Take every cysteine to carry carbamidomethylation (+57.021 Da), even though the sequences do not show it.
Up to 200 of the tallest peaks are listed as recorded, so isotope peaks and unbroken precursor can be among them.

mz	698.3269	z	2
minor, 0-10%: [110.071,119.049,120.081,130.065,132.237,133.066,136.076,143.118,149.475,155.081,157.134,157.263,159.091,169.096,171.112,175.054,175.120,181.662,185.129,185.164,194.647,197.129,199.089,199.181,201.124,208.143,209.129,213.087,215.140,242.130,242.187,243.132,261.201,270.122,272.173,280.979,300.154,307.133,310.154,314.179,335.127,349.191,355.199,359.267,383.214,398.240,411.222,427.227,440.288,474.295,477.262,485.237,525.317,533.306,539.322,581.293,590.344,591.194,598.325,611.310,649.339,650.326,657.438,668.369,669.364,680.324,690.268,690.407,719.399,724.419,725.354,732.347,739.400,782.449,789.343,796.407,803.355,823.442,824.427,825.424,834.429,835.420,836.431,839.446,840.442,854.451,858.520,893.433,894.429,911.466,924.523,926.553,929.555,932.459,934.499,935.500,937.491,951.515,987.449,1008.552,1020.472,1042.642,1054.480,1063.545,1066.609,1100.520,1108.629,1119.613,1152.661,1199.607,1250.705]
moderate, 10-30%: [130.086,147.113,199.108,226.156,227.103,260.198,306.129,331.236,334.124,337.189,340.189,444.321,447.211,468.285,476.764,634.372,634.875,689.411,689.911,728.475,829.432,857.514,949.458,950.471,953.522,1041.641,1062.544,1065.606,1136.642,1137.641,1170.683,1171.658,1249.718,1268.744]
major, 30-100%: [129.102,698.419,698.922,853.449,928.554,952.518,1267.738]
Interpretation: M[+15.9949]WIDDSSADVIK
Confidence in the match: 99%
Modified residues: oxidation on M1 | Formula: C60H94N14O22S | Theoretical neutral mass: 1394.6388 Da | Error: +0.3 ppm | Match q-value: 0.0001 | Protein's organism: Mycobacterium tuberculosis | Neutral mass: 1394.639 Da
Identified fragments: 129.10: y1-H2O; 147.11: y1; 260.20: y2; 306.13: a2; 949.46: y9; 1062.54: y10; 447.21: b3; 334.12: b2; 130.09: y1-NH3; 1063.55: y10 M+1; 834.43: y8; 242.19: y2-H2O; 719.40: y7; 474.30: y4; 359.27: y3; 261.20: y2 M+1; 159.09: W immonium; 307.13: a2 M+1; 335.13: b2 M+1
Further peaks fit a co-eluting peptide: KPEIAEANVLALK [z=2] - 226.16: b2; 331.24: y3; 355.20: b3; 444.32: y4; 468.29: b4; 539.32: b5; 657.44: y6; 668.37: b6; 728.48: y7; 739.40: b7; 853.45: b8; 857.51: y8; 928.55: y9; 952.52: b9; 1041.64: y10; 1065.61: b10; 1136.64: b11; 1170.68: y11; 1249.72: b12; 1267.74: y12

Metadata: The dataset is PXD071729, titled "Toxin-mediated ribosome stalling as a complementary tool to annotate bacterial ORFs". The biological source of the sample is Mycobacterium tuberculosis H37Rv. Enzyme used for proteolysis: trypsin. Spectrometer: Orbitrap Eclipse.